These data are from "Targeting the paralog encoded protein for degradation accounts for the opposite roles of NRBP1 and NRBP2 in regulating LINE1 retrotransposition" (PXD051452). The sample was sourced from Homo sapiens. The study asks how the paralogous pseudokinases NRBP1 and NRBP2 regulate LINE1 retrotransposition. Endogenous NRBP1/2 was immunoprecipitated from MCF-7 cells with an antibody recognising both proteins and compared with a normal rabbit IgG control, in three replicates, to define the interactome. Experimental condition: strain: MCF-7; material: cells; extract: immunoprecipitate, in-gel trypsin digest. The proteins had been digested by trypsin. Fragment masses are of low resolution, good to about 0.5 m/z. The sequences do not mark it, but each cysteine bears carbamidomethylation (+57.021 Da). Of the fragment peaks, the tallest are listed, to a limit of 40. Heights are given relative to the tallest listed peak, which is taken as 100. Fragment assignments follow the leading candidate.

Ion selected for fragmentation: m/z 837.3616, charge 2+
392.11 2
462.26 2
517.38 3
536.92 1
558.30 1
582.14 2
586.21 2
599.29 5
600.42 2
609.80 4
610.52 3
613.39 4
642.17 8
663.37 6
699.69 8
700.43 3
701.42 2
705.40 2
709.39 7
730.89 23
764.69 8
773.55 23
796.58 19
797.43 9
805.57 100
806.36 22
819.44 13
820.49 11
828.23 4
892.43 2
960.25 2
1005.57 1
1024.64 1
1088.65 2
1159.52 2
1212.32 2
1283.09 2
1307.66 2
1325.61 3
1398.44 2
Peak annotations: 462.26 y3+ +WTR, 599.29 y4+ +H, 700.43 y5+ +T, 613.39 y9++, 642.17 y10++ +G, 392.11 b3+ +M(+15.99)ED, 586.21 b5+ +GH, 796.58 y6-NH3+, 699.69 y11++ or b11++, 828.23 p-H2O++, 600.42 y4+ isotope, 701.42 y5+ isotope, 797.43 y6-NH3+ isotope
Proposed sequence: M(+15.99)EDGHQM(+15.99)LTHWTR (99%)
Theoretical neutral mass: 1672.7086 Da
Explained intensity: 22%
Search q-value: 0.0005
Protein match: Transformation/transcription domain-associated protein (TRRAP, Q9Y4A5)
Location: 1935-1947
Organism: Homo sapiens